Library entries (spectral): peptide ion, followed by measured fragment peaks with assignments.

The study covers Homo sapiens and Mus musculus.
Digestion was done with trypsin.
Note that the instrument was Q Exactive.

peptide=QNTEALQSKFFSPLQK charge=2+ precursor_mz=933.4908
129.102;133(y1-18) 134.993;513
136.075;139 147.112;115(y1)
175.118;120 178.052;109
190.813;96 210.027;104
216.099;134(internal-NT) 221.587;111
226.081;154(b2-17) 243.109;239(b2)
257.160;146(y2-18) 258.145;250(y2-17)
275.172;206(y2) 327.129;117(b3-17)
339.201;135(internal-PLQ) 426.012;123
438.160;108 456.169;145(b4-17)
485.306;611(y4) 506.460;103
509.200;231 526.225;124(b5-18)
572.341;247(y5) 639.312;162(b6-18)
719.410;230(y6) 866.476;349(y7)
906.470;118 915.969;128
924.481;237(parent-18^2) 924.980;999(parent-17^2)
927.292;119 1081.600;309(y9)
1082.617;166 1193.594;151
1209.660;283(y10) 1221.642;132
1322.743;199(y11) 1347.609;112
1394.811;139
Probability correct: 99%

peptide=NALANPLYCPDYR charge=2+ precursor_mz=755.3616
129.102;273 134.993;51
136.076;109(immonium Y) 141.066;62
157.133;49(internal-AL-28) 158.092;261(a2)
169.061;32(b2-17) 175.119;110(y1)
178.053;88 183.149;162(internal-PL-28)
185.128;86(internal-AL) 186.087;454(b2)
195.014;50 207.112;44
210.025;309 211.009;39
211.143;136(internal-PL) 212.020;46
227.101;35 238.082;71
240.134;70 254.149;67
255.108;34 271.176;117(a3)
281.160;33(b3-18) 282.145;75(b3-17)
299.171;695(b3) 300.131;34
304.162;33 304.666;36
324.228;51 325.187;61(internal-NPL)
338.181;650(y2) 368.191;36
370.207;161(b4) 371.165;37
422.204;69 439.232;54
450.198;52 467.224;79(b5-17)
484.251;67(b5) 513.739;77(y8^2)
533.234;53(y4-17) 550.263;90(y4)
587.852;39 591.277;36
607.320;218 653.269;200(y5)
677.358;36(b7-17) 738.359;84
739.358;93 816.323;222
816.939;36 832.452;51
851.447;157 882.435;59
929.412;100(y7) 964.517;38
1026.469;999(y8) 1061.573;67
1062.575;85 1140.509;337(y9)
1203.605;41 1211.547;320(y10)
Probability correct: 99%

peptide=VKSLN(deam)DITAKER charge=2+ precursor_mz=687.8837
111.818;58 129.102;999
142.396;57 147.113;84
173.129;67(internal-SL-28) 175.118;86(y1)
181.993;61 201.123;62(internal-SL)
221.841;65 228.170;193(b2)
315.204;78(b3) 357.069;58
361.027;87 402.235;159
431.088;74 438.319;70
551.691;66 574.306;122(y10^2)
638.346;178(y11^2) 638.857;71
678.874;119(parent-18^2) 717.422;133(y6)
772.457;64 832.445;165(y7)
908.432;74 947.477;369(y8)
994.924;65 1060.556;118(y9)
1147.597;465(y10) 1148.583;195
Probability correct: 99%

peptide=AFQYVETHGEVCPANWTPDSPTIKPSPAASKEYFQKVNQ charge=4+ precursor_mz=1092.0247
300.119;44(internal-PDS) 347.170;92(b3)
386.149;45(internal-CPAN) 488.282;62(y4)
510.235;53(b4) 593.296;41
611.303;57(internal-PDSPTI) 731.329;41(b13^2)
739.400;54 741.063;50
763.409;47(y6) 811.423;165(y22^3)
845.437;95 847.430;45(y15^2)
847.926;74(y15^2 iso1) 911.475;55(y16^2)
916.906;50(b16^2) 917.408;77(b16^2 iso1)
926.470;46(y7) 945.441;50
959.431;50(b8-17) 967.938;48
976.454;44(b8) 986.408;89
1037.544;78 1038.506;43
1055.518;69(y8) 1067.073;88(y19^2)
1078.561;49 1086.557;60
1087.076;77 1088.033;97
1088.280;60 1110.587;131(y20^2)
1111.089;217(y20^2 iso1) 1143.596;55
1144.083;95 1162.512;96(b10)
1163.530;52 1168.599;49
1207.600;41 1208.120;111(y22-17^2)
1216.632;583(y22^2) 1217.127;999(y22^2 iso1)
1261.583;161(b11) 1267.163;122(y23^2)
1267.650;211 1360.695;62
1364.592;312(b12) 1417.710;42
1532.684;92(b14) 1646.740;152(b15)
1647.729;192(b15 iso1) 1693.860;125(y15)
1694.859;163(y15 iso1) 1804.796;40
1805.806;49 1822.949;46
1833.811;42 1915.847;45(b17-18)
1916.805;62(b17-17) 1917.850;42
1933.859;53(b17) 1934.843;78
Probability correct: 99%